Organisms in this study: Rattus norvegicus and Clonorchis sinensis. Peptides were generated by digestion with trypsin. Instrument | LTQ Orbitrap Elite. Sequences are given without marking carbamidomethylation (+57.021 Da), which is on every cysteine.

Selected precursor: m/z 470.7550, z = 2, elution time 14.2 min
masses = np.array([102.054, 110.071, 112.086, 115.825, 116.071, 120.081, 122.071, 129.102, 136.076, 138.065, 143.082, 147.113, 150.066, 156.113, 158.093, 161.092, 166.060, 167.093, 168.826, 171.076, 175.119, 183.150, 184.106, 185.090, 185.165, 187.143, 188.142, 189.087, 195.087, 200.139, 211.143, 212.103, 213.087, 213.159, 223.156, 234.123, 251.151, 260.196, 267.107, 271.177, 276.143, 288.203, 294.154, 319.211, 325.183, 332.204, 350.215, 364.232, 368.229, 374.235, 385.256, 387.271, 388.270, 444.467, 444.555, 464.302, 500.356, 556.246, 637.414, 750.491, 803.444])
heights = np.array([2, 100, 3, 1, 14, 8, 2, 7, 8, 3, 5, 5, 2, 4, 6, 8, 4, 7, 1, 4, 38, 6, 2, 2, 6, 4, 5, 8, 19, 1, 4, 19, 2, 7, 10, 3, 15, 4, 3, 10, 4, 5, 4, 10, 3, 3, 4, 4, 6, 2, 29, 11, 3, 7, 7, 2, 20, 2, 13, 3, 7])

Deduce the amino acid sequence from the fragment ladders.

Neutral precursor mass: 939.495 Da, from m/z 470.7550 at charge 2+.

y series, read from the C-terminus, beginning at water plus a proton (19.018):
y1 175.119: +156.101 = R
y2 288.203: +113.084 = L/I
y3 385.256: +97.053 = P
y(n) 803.444: +418.188 = a gap of unknown composition
Difference between MH+ and the last y ion: 137.06 = H

From a start of one proton (1.007), the b ions read from the N-terminal end:
b2 195.087: +194.080 = a gap that may be G + H (this step gives no order)
b3 294.154: +99.067 = V
b5 556.246: +262.092 = a gap that may be D + F, or M + M (this step gives no order)
Gap between the last b ion and the whole peptide (MH+, less water): 366.25 = a gap of unknown composition

Across the two ladders, b 195.087 to the complement of y 803.444: 57.02 = G

Partial sequence: HGV<262.092>PLR. I and L are not distinguished.

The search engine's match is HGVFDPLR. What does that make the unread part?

Gap 262.092 -> FD (262.095)
Its calculated mass is 939.493 Da, and the precursor gives 939.495.

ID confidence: 0.99
Fragment assignments: 175.12 -> y1, 288.20 -> y2, 385.26 -> y3, 803.44 -> y7, 195.09 -> b2, 294.15 -> b3, 556.25 -> b5, 158.09 -> y1-NH3, 271.18 -> y2-NH3, 368.23 -> y3-NH3, 276.14 -> b3-H2O, 167.09 -> a2, 183.15 -> internal PL-CO, 185.09 -> internal DP-CO, 211.14 -> internal PL, 213.09 -> internal DP, 110.07 -> immonium H, 112.09 -> immonium R-NH3, 120.08 -> immonium F